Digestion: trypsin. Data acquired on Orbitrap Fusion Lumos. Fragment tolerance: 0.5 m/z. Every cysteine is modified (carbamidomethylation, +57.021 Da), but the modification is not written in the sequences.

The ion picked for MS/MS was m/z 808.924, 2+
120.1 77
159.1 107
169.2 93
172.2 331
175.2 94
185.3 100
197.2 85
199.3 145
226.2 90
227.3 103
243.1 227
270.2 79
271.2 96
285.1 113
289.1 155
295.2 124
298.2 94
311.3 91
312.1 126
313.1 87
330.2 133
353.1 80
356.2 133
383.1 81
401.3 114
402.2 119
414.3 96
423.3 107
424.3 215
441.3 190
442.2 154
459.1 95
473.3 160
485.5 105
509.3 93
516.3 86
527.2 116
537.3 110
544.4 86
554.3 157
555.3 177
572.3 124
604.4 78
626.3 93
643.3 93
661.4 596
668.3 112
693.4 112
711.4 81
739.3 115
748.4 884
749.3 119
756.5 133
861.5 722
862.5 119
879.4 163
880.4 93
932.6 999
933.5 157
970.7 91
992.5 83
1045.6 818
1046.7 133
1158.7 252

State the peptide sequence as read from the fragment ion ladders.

The neutral mass of the precursor (m/z 808.924, 2+) is 1615.833 Da.

Series: y; read from: C-terminus; start: water plus a proton (19.018):
y1 175.2: +156.2 = R
y 289.1: +113.9 = a mass that would fit N, or G + G
y 402.2: +113.1 = L/I
y 473.3: +71.1 = A
y 604.4: +131.1 = M
y 661.4: +57.0 = G
y 748.4: +87.0 = S
y 861.5: +113.1 = L/I
y 932.6: +71.1 = A
y 1045.6: +113.0 = L/I
y 1158.7: +113.1 = L/I
Taking the last y ion from MH+ leaves 458.1 = a stretch that the mass alone does not identify

Take a proton (1.007) as the start and read the b series from the N-terminus:
b2 172.2: +171.2 = a gap, perhaps G + N
b3 243.1: +70.9 = A
b4 330.2: +87.1 = S
b5 459.1: +128.9 = E
b6 572.3: +113.2 = L/I
b8 756.5: +184.2 = a gap, perhaps A + L/I, or P + S

That gives <gap 171.2>ASELLALSGMAL<gap 113.9>R; these steps do not settle the rest. L stands for leucine or isoleucine, which have the same mass.

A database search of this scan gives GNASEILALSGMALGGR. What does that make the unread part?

171.2 Da is GN, whose residues add up to 171.064.
113.9 Da is GG, whose residues add up to 114.043.
Peptide mass: 1615.835 Da (calculated).

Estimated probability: 0.99
Assigned peaks: b2 (172.2), y1 (175.2), b3-NH3 (226.2), b3 (243.1), y3-H2O (271.2), y3 (289.1), b4-H2O (312.1), b4 (330.2), y4 (402.2), b5-H2O (441.3), b5 (459.1), y5 (473.3), b6-H2O (554.3), b6-NH3 (555.3), b6 (572.3), y6 (604.4), y7-H2O (643.3), y7 (661.4), b7-NH3 (668.3), b8-NH3 (739.3), y8 (748.4), y8 iso1 (749.3), b8 (756.5), y9 (861.5), y9 iso1 (862.5), y10 (932.6), y10 iso1 (933.5), y11 (1045.6), y11 iso1 (1046.7), y12 (1158.7)